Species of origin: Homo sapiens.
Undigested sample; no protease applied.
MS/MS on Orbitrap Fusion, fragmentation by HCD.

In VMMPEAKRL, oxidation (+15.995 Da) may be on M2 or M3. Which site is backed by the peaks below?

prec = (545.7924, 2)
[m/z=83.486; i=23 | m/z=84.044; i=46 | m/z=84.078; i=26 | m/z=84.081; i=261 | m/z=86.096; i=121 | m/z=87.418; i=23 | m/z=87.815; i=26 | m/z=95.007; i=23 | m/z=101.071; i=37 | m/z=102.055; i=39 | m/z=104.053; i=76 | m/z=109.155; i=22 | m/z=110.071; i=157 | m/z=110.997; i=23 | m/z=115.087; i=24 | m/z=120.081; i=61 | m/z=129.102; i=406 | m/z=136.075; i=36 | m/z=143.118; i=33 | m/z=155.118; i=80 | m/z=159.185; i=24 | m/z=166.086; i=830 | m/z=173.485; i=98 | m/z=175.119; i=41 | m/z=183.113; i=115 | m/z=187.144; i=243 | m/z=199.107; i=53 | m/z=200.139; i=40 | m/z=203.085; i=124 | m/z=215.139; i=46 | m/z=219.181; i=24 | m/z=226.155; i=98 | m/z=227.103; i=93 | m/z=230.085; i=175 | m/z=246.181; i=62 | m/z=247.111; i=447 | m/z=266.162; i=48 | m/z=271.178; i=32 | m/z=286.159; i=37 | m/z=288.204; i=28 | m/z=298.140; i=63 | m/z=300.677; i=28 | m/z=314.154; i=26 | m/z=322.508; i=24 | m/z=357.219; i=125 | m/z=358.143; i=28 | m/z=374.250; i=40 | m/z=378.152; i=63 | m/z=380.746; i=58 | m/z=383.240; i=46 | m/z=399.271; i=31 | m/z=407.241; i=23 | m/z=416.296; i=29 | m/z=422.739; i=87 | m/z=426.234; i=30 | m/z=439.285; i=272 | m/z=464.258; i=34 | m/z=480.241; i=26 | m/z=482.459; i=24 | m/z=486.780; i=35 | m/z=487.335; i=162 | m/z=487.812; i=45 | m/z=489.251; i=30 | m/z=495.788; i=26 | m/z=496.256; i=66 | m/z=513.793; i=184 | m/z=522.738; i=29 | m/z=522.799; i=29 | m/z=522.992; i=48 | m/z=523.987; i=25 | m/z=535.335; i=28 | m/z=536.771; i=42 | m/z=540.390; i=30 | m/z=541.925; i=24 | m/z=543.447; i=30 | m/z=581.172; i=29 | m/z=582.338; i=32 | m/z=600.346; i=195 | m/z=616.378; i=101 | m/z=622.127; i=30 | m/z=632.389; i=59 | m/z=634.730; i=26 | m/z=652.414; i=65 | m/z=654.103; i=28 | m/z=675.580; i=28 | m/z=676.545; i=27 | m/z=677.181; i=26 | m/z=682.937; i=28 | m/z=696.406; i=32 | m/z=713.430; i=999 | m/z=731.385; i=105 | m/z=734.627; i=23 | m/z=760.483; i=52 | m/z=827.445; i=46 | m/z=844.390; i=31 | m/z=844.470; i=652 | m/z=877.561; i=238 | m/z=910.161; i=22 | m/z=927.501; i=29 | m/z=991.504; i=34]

The modification must be on M2, not on M3, to fit b2 at 247.111, y7^2 at 422.739 and y7 at 844.470. VM[Oxidation]MPEAKRL, modified at M2.

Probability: 0.99
Fragment matches: 288.20: y2; 416.30: y3; 487.34: y4; 616.38: y5; 713.43: y6; 357.22: y6^2; 844.47: y7; 422.74: y7^2; 991.50: y8; 496.26: y8^2; 247.11: b2; 378.15: b3; 480.24: b8^2; 271.18: y2-NH3; 399.27: y3-NH3; 696.41: y6-NH3; 827.45: y7-NH3; 927.50: y8-CH4SO; 464.26: y8-CH4SO^2; 183.11: b2-CH4SO; 314.15: b3-CH4SO; 513.79: parent-CH4SO^2; 298.14: internal PEA; 358.14: internal MPE; 426.23: internal PEAK; 582.34: internal PEAKR; 84.04: imm(E-H2O); 84.08: imm(K-NH3); 86.10: imm(L/I); 102.06: imm(E); 104.05: imm(M)